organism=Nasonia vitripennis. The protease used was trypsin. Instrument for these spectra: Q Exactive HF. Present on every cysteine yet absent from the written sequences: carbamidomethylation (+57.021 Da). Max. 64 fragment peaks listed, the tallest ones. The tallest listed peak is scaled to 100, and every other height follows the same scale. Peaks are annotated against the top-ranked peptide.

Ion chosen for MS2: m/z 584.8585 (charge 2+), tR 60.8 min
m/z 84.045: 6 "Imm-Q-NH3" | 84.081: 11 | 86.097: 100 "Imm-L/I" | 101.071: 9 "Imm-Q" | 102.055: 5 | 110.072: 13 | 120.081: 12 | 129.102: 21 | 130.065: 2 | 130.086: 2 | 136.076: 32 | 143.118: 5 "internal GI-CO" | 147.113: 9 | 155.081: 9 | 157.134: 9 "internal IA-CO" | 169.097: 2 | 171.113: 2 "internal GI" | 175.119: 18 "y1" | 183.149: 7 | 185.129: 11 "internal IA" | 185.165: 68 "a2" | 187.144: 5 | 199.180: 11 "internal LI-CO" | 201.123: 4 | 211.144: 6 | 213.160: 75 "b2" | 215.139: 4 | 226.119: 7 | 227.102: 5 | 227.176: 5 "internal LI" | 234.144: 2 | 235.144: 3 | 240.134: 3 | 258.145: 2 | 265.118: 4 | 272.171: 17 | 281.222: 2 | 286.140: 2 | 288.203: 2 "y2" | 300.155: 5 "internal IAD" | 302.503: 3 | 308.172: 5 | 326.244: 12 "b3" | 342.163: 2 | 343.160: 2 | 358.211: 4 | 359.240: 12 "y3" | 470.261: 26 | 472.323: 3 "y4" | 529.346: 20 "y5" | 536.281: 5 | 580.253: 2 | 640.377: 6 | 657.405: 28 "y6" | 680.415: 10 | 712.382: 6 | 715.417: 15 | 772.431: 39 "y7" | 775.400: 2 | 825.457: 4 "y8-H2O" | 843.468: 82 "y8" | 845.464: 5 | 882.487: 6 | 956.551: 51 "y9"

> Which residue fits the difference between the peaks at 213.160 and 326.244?
Measured gap 113.084 versus residue mass 113.084: a match to leucine or isoleucine (L/I).

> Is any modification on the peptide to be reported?
The answer is no.

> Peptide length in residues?
11 amino acid residues.

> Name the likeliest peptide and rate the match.
VLIADQGIALR, confident, 99%

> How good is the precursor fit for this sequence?
The error is +4.2 ppm, given a calculated m/z of 584.8561.

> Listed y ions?
y1, y2, y3, y4, y5, y6, y7, y8 and y9.